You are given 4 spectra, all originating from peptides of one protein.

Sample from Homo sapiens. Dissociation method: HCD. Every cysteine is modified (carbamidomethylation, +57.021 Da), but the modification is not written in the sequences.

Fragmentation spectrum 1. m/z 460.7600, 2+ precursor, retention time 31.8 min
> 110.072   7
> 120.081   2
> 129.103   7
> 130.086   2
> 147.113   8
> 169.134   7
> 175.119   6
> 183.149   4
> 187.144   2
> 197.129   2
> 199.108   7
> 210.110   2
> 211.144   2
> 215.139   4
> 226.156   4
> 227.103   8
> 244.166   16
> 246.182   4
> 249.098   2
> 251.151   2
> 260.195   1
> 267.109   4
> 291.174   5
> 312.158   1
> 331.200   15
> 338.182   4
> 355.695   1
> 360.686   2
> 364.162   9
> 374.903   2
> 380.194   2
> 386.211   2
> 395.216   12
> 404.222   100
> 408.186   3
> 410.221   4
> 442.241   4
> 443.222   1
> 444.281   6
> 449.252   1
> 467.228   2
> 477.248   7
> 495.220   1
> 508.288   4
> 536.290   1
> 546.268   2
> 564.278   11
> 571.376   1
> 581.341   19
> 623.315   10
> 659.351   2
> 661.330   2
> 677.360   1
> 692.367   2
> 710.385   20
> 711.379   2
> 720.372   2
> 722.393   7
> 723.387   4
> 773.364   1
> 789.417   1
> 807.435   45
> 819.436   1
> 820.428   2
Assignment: IPEHISPK 90%
Annotated peaks: {"110.072": "H immonium", "129.103": "y1-H2O", "130.086": "y1-NH3", "147.113": "y1", "183.149": "a2", "199.108": "internal PE-CO", "211.144": "b2", "226.156": "y2-H2O", "227.103": "internal PE", "244.166": "y2", "249.098": "internal EH-H2O", "251.151": "internal HI", "267.109": "internal EH", "291.174": "y5^2", "331.200": "y3", "338.182": "internal HIS", "355.695": "y6^2", "364.162": "internal PEH", "380.194": "internal EHI", "395.216": "y7-H2O^2", "404.222": "y7^2", "444.281": "y4", "449.252": "a4", "467.228": "internal EHIS", "477.248": "b4", "564.278": "internal PEHIS", "581.341": "y5", "659.351": "b6-H2O", "661.330": "internal PEHISP", "677.360": "b6", "692.367": "y6-H2O", "710.385": "y6", "807.435": "y7"}

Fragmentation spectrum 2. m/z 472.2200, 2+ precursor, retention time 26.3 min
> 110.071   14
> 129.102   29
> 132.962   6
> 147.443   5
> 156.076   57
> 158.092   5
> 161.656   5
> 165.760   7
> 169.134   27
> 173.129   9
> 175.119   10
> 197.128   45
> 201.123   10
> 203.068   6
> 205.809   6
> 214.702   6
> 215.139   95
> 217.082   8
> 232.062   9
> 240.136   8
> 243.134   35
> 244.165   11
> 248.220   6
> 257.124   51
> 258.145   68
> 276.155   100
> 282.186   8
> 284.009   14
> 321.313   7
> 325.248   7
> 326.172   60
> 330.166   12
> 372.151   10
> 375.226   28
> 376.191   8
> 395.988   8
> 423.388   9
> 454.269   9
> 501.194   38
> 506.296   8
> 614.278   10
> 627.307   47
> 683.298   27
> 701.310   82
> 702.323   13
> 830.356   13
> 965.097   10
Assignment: LESLEDTH 99%
Annotated peaks: {"110.071": "H immonium", "156.076": "y1", "173.129": "internal SL-CO", "201.123": "internal SL", "215.139": "a2", "217.082": "internal ES", "243.134": "b2", "257.124": "y2", "330.166": "b3", "372.151": "y3", "501.194": "y4", "614.278": "y5", "683.298": "y6-H2O", "701.310": "y6", "830.356": "y7"}

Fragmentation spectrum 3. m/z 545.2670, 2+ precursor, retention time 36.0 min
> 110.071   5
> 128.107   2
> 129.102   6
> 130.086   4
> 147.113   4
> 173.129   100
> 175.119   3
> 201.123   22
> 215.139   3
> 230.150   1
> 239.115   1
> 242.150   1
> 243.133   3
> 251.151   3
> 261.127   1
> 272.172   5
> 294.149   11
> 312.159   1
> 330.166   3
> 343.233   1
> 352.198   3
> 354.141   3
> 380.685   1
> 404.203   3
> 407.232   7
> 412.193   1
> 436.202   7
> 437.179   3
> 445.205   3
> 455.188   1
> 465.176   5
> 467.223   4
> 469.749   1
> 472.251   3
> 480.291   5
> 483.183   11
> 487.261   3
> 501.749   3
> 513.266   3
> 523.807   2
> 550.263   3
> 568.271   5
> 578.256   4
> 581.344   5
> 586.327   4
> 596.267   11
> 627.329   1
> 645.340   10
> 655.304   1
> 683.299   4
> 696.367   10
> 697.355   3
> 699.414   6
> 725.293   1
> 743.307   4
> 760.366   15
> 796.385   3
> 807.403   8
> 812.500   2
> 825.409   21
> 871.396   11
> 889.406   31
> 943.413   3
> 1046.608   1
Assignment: SLEDTHIM[Oxidation]K 99%
Annotated peaks: {"110.071": "H immonium", "129.102": "y1-H2O", "130.086": "y1-NH3", "147.113": "y1", "173.129": "a2", "201.123": "b2", "215.139": "internal LE-CO", "230.150": "y2-CH4SO", "239.115": "internal TH", "243.133": "internal LE", "251.151": "internal HI", "261.127": "internal IM[Oxidation]", "294.149": "y2", "312.159": "b3-H2O", "330.166": "b3", "343.233": "y3-CH4SO", "352.198": "internal THI", "354.141": "internal DTH", "380.685": "y6^2", "407.232": "y3", "436.202": "y7-H2O^2", "445.205": "y7^2", "467.223": "internal DTHI", "469.749": "y8-CH4SO^2", "480.291": "y4-CH4SO", "483.183": "internal EDTH", "501.749": "y8^2", "513.266": "p-CH4SO^2", "581.344": "y5-CH4SO", "627.329": "y5-H2O", "645.340": "y5", "655.304": "a6", "683.299": "b6", "696.367": "y6-CH4SO", "760.366": "y6", "796.385": "b7", "825.409": "y7-CH4SO", "871.396": "y7-H2O", "889.406": "y7", "943.413": "b8"}

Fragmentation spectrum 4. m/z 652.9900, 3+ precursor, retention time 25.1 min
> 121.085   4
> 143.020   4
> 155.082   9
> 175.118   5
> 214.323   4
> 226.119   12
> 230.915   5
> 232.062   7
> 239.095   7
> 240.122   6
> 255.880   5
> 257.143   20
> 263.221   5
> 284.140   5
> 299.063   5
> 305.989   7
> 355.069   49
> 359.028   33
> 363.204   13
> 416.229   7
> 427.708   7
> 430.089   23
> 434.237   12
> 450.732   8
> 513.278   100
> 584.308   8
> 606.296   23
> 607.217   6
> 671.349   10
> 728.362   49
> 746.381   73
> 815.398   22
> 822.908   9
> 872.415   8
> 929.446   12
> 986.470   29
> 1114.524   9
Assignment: SPQPPPAAPGAGGGSGSAPGPSR 99%
Annotated peaks: {"155.082": "internal PG", "175.118": "y1", "226.119": "internal PQ", "257.143": "y5^2", "363.204": "internal PPPA", "416.229": "y4", "427.708": "y10-H2O^2", "434.237": "internal PPPAA", "513.278": "y5", "584.308": "y6", "606.296": "y15^2", "671.349": "y7", "728.362": "y8", "746.381": "b8", "815.398": "y9", "822.908": "y20^2", "872.415": "y10", "929.446": "y11", "986.470": "y12", "1114.524": "y14"}

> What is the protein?
Tribbles homolog 1 (TRIB1, Q96RU8).

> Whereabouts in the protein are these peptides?
SPQPPPAAPGAGGGSGSAPGPSR (68-90), LESLEDTH (223-230), SLEDTHIMK (225-233), IPEHISPK (303-310).

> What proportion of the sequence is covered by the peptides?
Coverage: 42 of 372 residues, 11%.